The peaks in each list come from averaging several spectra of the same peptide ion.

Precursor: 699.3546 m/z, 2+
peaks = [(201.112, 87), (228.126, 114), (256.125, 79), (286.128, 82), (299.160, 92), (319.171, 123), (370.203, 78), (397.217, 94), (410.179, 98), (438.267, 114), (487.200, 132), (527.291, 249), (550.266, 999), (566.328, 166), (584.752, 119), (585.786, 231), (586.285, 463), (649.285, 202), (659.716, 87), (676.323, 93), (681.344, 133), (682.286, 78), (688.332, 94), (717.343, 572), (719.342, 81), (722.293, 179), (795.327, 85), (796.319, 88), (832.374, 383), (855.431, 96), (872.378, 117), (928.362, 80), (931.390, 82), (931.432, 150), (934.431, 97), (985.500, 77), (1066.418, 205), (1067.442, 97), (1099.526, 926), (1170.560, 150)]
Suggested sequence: GAVAPAVDPSSPSSR 90%
Chemical formula: C58H96N18O22
Theoretical neutral mass: 1396.6947 Da
Explained intensity: 54%
Bonds covered: 5 of 14
Identified fragments: b3 228.126; b4 299.160; y11++ 550.266; b7 566.328; y12++ 585.786; b8 681.344; y7 717.343; y8 832.374; y9 931.432; b11-H2O 934.431; y11 1099.526; y12 1170.560

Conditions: The sample was taken from Zea mays. Fragmentation by CID.